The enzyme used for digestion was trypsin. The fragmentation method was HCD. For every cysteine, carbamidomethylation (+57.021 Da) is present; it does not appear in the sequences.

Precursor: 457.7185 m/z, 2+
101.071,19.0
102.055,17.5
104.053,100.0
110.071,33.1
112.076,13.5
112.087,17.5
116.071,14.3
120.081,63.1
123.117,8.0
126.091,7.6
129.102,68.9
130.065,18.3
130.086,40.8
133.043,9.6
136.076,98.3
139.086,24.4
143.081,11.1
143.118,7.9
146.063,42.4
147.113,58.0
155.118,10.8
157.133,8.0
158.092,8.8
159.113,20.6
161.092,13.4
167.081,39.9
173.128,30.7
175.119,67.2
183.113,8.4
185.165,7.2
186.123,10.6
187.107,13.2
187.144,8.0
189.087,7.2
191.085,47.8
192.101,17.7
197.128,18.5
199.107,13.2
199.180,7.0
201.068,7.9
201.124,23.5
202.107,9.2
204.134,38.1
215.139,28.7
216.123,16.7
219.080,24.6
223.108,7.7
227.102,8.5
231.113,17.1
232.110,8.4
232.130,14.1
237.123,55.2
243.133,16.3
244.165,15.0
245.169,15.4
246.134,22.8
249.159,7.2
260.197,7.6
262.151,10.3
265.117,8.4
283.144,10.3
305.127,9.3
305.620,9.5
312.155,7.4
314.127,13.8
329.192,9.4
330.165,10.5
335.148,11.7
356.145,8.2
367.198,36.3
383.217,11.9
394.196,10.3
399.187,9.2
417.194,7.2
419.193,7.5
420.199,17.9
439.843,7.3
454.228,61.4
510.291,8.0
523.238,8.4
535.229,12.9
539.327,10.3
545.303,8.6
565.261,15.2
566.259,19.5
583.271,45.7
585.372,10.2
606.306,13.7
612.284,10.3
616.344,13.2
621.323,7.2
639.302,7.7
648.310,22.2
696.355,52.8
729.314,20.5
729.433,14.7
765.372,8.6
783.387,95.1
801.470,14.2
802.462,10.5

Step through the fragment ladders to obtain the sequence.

The 2+ precursor ion, m/z 457.7185, has neutral mass 913.422 Da.

Take water plus a proton (19.018) as the start and read the y series from the C-terminus:
y1 147.113: +128.095 = K
y2 204.134: +57.021 = G
y3 367.198: +163.064 = Y
y4 454.228: +87.030 = S
y5 583.271: +129.043 = E
y6 696.355: +113.084 = L/I
y7 783.387: +87.032 = S
Spacing between the final y ion and MH+: 131.04 = M

matched_peptide = MSLESYGK; calculated_mass = 913.422 Da. The mass differences alone cannot distinguish L from I.

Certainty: almost certain, 99%
Fragment annotation:
ion	m/z
immonium M	104.053
immonium Y	136.076
y7	783.387
y1-H2O	129.102
y4	454.228
y1	147.113
y6	696.355
a2	191.085
y5	583.271
y1-NH3	130.086
y2	204.134
y3	367.198
b2	219.080
immonium E	102.055
y5-H2O	565.261
y2-NH3	187.107
y2-H2O	186.123
int(SLE)	330.165
y7-H2O	765.372
b2-H2O	201.068
int(SLE-H2O)	312.155